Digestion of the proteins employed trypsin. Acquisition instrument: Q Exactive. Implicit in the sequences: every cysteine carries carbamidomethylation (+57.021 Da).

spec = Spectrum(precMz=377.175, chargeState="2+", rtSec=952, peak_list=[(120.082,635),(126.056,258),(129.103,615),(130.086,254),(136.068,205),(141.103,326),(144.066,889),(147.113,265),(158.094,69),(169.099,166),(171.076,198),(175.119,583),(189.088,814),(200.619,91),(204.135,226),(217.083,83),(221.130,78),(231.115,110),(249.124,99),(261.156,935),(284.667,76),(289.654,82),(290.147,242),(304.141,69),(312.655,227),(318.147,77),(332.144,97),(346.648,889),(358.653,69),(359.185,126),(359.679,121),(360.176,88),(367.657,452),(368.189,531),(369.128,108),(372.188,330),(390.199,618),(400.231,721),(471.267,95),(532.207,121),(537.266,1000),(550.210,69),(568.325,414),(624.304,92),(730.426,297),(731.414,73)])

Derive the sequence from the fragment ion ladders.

Neutral mass 752.335 Da (precursor m/z 377.175, 2+).

y series read C-terminus first; origin at water plus a proton (19.018):
y1 147.113: +128.095 = K
y2 204.135: +57.022 = G
y3 261.156: +57.021 = G
y4 390.199: +129.043 = E
y5 537.266: +147.067 = F
Remainder from the last y ion to MH+: 216.08 = tentatively D + T, or E + S, order unknown

Sequence with mass gaps: [gap 216.08]FEGGK.

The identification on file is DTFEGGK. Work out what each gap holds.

Gap 216.08 -> DT (216.075)
Calculated mass 752.334 Da; observed 752.335 Da.

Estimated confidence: 99%
Labelled peaks:
  120.082 immonium F
  129.103 y1-H2O
  130.086 y1-NH3
  147.113 y1
  189.088 a2
  204.135 y2
  217.083 b2
  261.156 y3
  372.188 y4-H2O
  390.199 y4
  532.207 b5-H2O
  537.266 y5